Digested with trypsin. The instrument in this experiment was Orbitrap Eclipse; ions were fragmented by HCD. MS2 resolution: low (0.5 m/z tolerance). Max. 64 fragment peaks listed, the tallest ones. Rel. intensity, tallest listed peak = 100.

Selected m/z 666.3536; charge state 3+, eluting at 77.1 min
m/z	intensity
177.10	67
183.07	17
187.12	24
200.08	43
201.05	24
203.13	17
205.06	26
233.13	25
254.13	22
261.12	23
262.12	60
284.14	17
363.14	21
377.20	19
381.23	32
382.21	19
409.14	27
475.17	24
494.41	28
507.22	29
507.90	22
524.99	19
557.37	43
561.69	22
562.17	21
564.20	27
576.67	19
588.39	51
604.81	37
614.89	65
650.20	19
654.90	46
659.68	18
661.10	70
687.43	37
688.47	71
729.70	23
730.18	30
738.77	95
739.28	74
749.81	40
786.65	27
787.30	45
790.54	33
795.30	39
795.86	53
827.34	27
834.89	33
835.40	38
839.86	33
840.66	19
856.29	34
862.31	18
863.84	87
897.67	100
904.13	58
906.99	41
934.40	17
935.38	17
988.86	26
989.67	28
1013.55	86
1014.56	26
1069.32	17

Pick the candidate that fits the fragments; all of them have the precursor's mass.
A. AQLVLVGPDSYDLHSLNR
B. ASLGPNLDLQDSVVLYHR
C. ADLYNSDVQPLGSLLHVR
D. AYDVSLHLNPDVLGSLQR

ASLGPNLDLQDSVVLYHR, choice B. The number of matched b and y ions is 4 for A, 10 for B, 3 for C and 3 for D.

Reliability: 0.99
Matched peaks:
- 254.13: b3-H2O
- 475.17: y3
- 524.99: y13^3
- 588.39: y4
- 687.43: y5
- 729.70: y12^2
- 786.65: y13^2 or y6
- 835.40: y14^2
- 863.84: y15^2